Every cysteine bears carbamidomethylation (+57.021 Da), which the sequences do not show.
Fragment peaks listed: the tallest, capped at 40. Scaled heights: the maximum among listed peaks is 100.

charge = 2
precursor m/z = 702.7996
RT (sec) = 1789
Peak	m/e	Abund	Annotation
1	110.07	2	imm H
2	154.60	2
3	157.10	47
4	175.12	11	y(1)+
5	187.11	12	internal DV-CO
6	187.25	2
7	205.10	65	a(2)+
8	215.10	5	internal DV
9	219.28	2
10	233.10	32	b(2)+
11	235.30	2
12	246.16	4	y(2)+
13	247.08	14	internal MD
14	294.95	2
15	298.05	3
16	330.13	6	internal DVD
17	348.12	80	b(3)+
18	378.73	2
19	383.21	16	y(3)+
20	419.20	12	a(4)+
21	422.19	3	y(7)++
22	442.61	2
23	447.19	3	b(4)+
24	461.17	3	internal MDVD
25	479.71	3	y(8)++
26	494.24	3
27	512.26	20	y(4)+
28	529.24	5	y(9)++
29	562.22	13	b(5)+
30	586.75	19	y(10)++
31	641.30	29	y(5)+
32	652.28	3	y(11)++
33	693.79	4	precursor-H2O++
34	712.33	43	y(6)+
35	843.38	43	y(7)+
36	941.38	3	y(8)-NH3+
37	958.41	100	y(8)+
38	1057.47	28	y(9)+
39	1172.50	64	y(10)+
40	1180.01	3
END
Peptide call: TMDVDMAEEHAR
Confidence in the match: 0.99
Close rivals: none
Mods: none; Formula: C55H89N17O22S2; Monoisotopic mass: 1403.5809 Da; Mass error: +2.6 ppm; Measured neutral mass: 1403.585 Da; Residues the ladder does not order: none

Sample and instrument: Derived from Homo sapiens. The proteins were cleaved with trypsin. Peptide fragmentation: HCD.